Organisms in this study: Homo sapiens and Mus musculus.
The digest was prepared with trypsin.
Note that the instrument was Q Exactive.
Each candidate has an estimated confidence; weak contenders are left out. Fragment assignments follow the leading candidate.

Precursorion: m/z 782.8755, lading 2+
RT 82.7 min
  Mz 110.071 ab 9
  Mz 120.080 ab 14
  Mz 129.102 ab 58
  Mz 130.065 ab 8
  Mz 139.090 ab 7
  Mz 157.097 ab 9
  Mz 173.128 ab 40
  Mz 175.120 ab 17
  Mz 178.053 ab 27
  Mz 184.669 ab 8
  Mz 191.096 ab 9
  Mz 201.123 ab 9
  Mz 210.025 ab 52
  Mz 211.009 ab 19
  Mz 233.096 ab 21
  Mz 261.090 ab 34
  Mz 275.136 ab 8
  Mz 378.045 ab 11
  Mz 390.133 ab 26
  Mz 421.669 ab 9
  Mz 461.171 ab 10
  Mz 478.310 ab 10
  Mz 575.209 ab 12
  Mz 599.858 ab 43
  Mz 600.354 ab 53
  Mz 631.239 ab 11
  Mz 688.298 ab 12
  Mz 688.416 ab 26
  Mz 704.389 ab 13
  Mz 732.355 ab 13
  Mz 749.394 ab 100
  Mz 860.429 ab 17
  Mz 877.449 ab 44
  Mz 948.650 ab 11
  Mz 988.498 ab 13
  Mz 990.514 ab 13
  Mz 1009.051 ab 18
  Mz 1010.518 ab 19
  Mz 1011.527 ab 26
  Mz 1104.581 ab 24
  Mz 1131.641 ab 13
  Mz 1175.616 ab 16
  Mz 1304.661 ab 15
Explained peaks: 233.096: a2 | 261.090: b2 | 390.133: b3 | 461.171: b4 | 575.209: b5 | 688.298: b6 | 749.394: y6 | 860.429: y7-NH3 | 877.449: y7 | 1104.581: y9 | 1175.616: y10 | 1304.661: y11
Best match: MEEANIQPNRVTY
Probability: 99%
PTMs: none; Monoisotopic mass: 1563.7351 Da; Explained intensity: 36%; Cleavages seen: 6 of 12; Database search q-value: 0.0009; Protein's organism: Homo sapiens; Precursor neutral mass: 1563.736 Da; Peptide ends: one end was not made by the enzyme; Stretches of unproven order: M1-E2, P8-Y13